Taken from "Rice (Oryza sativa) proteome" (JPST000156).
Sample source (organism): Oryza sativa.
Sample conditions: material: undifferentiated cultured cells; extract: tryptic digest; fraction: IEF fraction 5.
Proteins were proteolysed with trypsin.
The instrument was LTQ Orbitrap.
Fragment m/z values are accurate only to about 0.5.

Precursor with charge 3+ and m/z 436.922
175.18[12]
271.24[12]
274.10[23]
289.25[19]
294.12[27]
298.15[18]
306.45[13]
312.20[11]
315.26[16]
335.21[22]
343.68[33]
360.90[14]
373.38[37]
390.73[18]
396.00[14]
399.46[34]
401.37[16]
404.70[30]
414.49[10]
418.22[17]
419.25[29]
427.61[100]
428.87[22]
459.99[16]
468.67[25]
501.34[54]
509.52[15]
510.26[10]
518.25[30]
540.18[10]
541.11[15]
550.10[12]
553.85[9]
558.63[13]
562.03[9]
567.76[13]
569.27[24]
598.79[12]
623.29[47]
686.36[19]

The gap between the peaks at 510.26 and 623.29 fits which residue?
Difference 113.03, in line with leucine or isoleucine (L/I) (residue mass 113.08).

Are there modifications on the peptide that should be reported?
No, there is none to report.

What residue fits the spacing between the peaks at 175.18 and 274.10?
The distance between the peaks is 98.92, which fits the residue mass of valine (V), 99.07.

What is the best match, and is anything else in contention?
LHGTTIGQQVVR
Confidence: confident, 99%

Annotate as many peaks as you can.
  175.18 y1
  274.10 y2
  373.38 y3
  315.26 y5++
  686.36 y6
  343.68 y6++
  598.79 y11++
  399.46 y11+++
  510.26 b5
  623.29 b6
  312.20 b6++
  404.70 b8++
  468.67 b9++
  518.25 b10++
  567.76 b11++
  501.34 y4 or y9++